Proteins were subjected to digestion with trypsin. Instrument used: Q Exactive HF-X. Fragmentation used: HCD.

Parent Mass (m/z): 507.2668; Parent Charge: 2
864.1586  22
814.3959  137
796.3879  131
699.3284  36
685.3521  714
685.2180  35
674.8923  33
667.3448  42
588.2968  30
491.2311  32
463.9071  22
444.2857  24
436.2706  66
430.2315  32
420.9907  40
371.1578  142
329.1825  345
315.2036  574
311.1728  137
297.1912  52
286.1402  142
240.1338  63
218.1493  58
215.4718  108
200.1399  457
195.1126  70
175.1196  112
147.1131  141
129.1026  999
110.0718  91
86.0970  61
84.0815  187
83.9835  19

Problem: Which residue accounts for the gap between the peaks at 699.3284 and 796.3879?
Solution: They sit 97.0595 apart, and that matches proline (P) (residue mass 97.0528).

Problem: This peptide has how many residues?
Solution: The peptide has 10 residues.

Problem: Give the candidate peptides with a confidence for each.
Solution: AKEPGTDPAK
Est. probability: 99%

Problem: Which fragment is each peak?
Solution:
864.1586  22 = unassigned
814.3959  137 = y8
796.3879  131 = b8
699.3284  36 = b7
685.3521  714 = y7
685.2180  35 = unassigned
674.8923  33 = unassigned
667.3448  42 = y7-H2O
588.2968  30 = y6
491.2311  32 = unassigned
463.9071  22 = unassigned
444.2857  24 = unassigned
436.2706  66 = unassigned
430.2315  32 = y4
420.9907  40 = unassigned
371.1578  142 = int PGTD
329.1825  345 = b3
315.2036  574 = y3
311.1728  137 = b3-H2O
297.1912  52 = y3-H2O
286.1402  142 = y6-NH3(2+)
240.1338  63 = unassigned
218.1493  58 = y2
215.4718  108 = unassigned
200.1399  457 = b2
195.1126  70 = unassigned
175.1196  112 = unassigned
147.1131  141 = y1
129.1026  999 = y1-H2O
110.0718  91 = unassigned
86.0970  61 = unassigned
84.0815  187 = immonium K-NH3
83.9835  19 = unassigned

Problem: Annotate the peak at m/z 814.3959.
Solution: m/z 814.3959, ion y8, the last 8 residues (EPGTDPAK), charge 1+.

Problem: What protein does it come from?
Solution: Zinc finger protein 609 (Znf609, Q8BZ47), residues 1069 to 1078 (other genes whose proteins hold it: 1).

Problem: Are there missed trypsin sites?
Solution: The number of missed sites is 1: after K2.

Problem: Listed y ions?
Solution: y1, y2, y3, y4, y6, y7 and y8.